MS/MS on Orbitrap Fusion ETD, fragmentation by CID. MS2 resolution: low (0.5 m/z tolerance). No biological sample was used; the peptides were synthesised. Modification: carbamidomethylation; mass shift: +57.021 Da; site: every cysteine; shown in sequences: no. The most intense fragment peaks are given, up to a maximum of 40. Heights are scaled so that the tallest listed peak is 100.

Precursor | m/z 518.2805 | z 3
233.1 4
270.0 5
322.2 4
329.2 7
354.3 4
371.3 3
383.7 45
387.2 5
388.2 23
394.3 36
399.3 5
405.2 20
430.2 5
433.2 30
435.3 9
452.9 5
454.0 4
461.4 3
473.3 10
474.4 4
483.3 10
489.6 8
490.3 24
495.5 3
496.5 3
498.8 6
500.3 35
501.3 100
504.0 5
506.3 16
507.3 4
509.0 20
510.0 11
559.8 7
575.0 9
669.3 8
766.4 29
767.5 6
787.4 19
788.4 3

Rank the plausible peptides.
PGHLLGPDPYALFR
P(correct): 0.99
Lower-ranked matches: none in contention

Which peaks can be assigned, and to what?
y2: 322.2
y3: 435.3
y4: 506.3
y5: 669.3
y6: 766.4
y6++: 383.7
y8++: 489.6
y10++: 575.0
b4: 405.2
b8: 787.4
b8++: 394.3
b11++: 559.8
b4-H2O: 387.2
b4-NH3: 388.2
b5-H2O: 500.3
y4 isotope: 507.3
y6 isotope: 767.5
b8 isotope: 788.4

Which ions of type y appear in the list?
y2, y3, y4, y5, y6, y8 and y10.

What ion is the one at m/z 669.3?
The ion y5 gives the peak at m/z 669.3; it corresponds to the last 5 residues (YALFR), charge 1+.

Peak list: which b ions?
b4, b8 and b11.